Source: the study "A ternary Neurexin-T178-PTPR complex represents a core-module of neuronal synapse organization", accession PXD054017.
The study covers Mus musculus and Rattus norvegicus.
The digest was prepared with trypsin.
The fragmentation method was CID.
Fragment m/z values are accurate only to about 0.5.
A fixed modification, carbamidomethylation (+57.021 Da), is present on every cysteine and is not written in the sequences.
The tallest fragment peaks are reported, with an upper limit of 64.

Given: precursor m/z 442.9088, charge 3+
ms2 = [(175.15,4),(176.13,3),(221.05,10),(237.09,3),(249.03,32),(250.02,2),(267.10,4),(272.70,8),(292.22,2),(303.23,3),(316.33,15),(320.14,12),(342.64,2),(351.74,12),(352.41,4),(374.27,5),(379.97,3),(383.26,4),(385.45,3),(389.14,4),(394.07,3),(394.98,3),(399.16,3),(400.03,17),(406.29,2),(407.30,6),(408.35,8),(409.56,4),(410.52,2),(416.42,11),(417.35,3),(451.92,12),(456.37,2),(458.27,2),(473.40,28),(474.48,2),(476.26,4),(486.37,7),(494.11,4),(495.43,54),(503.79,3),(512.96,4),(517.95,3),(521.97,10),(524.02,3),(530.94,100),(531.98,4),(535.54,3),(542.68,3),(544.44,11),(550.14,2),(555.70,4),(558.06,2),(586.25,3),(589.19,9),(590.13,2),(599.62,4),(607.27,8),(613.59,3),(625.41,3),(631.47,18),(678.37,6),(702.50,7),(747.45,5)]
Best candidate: EHASSLASAGLKR [firm, 99%]
Molecular formula: C55H95N19O19 | Theoretical neutral mass: 1325.7052 Da | Explained intensity: 61% | Bonds covered: 10 of 12
Peak labels: 175.15 y1, 267.10 b2, 303.23 y2, 316.33 y6++, 320.14 b3-H2O, 351.74 y7++, 400.03 y12+++ or y8-NH3++, 416.42 y3, 417.35 y3 isotope, 451.92 y9++, 473.40 y4, 474.48 y4 isotope, 495.43 y10++, 521.97 y11-H2O++, 530.94 y11++, 544.44 y5, 625.41 b6, 631.47 y6, 702.50 y7